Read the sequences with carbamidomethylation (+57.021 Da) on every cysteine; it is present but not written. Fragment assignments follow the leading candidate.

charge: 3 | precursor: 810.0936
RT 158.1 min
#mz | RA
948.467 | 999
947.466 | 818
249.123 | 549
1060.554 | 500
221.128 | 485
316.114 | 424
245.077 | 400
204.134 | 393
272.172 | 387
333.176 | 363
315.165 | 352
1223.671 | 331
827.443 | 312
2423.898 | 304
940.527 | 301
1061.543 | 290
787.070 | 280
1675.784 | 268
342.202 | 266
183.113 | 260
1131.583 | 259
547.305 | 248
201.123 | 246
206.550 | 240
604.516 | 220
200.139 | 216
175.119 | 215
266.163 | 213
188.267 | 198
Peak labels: y2 (204.13), y3 (333.18), y5 (547.31), y9 (947.47), y10 (1060.55), y11 (1131.58), b7 (827.44), b8 (940.53), y3-H2O (315.17), a2 (200.14), internal DEA (316.11), internal LLD (342.20)
Rank 1: QVNILMQLLDEALGEVDTIEGK
Chance of being right: 90%
Modified residues: none
Monoisotopic mass: 2427.2567 Da
Precursor mass error: +0.9 ppm
Observed mass: 2427.259 Da

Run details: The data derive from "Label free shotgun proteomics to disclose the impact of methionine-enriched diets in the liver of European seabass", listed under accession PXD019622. The analysed material came from Dicentrarchus labrax. Sample details: material: liver; time: 85 days of feeding. Enzyme used for proteolysis: trypsin. The peptides were measured on Q Exactive.